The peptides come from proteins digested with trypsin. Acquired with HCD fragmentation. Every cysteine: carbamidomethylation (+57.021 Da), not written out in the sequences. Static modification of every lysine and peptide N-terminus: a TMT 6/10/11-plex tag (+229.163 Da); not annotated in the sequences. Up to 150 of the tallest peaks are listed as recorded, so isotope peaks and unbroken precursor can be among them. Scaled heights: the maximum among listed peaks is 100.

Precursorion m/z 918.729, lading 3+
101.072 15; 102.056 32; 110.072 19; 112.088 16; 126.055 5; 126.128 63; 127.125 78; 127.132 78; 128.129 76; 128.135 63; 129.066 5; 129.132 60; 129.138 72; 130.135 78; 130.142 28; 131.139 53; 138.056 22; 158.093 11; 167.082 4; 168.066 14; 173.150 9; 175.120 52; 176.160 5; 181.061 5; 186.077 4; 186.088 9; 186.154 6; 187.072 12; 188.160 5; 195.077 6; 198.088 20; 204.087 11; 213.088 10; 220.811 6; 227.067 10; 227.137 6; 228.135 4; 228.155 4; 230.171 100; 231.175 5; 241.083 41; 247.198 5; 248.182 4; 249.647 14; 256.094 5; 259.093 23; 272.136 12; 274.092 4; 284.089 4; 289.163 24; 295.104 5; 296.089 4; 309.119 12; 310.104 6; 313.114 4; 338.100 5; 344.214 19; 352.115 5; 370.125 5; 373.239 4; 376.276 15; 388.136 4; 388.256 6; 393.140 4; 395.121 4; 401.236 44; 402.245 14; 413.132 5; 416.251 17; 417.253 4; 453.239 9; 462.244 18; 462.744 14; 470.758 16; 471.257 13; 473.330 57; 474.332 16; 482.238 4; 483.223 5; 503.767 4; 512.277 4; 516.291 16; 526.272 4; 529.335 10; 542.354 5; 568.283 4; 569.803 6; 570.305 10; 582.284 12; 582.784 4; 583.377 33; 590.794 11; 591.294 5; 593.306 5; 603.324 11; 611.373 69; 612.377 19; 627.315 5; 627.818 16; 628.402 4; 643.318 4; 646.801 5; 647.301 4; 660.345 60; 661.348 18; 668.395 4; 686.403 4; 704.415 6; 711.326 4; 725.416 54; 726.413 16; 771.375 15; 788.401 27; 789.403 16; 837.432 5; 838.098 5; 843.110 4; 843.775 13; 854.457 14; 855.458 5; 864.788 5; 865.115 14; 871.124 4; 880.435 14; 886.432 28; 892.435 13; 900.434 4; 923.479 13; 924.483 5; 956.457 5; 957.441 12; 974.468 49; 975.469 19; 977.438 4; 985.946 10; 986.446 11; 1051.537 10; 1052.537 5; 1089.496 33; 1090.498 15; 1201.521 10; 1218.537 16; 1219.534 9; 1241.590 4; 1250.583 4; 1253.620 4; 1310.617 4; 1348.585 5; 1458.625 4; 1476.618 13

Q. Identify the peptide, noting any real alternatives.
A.
#1 NGPLNES[+79.9663]QEEEEDGEQGSNLNR	99%

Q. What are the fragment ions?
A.
Q immonium 101.072
E immonium 102.056
R-NH3 immonium 112.088
reporter 126.128
reporter 127.125
reporter 127.132
reporter 128.129
reporter 128.135
reporter 129.132
reporter 129.138
reporter 130.135
reporter 130.142
reporter 131.139
y1-NH3 158.093
y1 175.120
int QG 186.088
int GE 187.072
int LN 228.135
whole tag 230.171
whole tag 13C 231.175
int EE-H2O 241.083
int EE 259.093
y2-NH3 272.136
y2 289.163
b1 344.214
int EEE-H2O 370.125
a2 373.239
int EEE 388.136
b2 401.236
y3 402.245
y4 516.291
a4 583.377
y5 603.324
b4 611.373
b4 13C 612.377
y6-NH3 643.318
y6 660.345
y6 13C 661.348
b5 725.416
b5 13C 726.413
y7-NH3 771.375
y7 788.401
y7 13C 789.403
b6-NH3 837.432
b6 854.457
b6 13C 855.458
b7-H3PO4 923.479
b7-H3PO4 13C 924.483
y9-H2O 956.457
y9-NH3 957.441
y9 974.468
y9 13C 975.469
b8-H3PO4 1051.537
b8-H3PO4 13C 1052.537
y10 1089.496
y10 13C 1090.498
y11-NH3 1201.521
y11 1218.537
y11 13C 1219.534
y13-H2O 1458.625
y13 1476.618

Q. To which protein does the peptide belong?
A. Serine/threonine-protein kinase TAO3 (Taok3, Q8BYC6), residues 318 to 339.

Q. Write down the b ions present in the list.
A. b1, b2, b4, b5 and b6.

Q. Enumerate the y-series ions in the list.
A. y1, y2, y3, y4, y5, y6, y7, y9, y10, y11 and y13.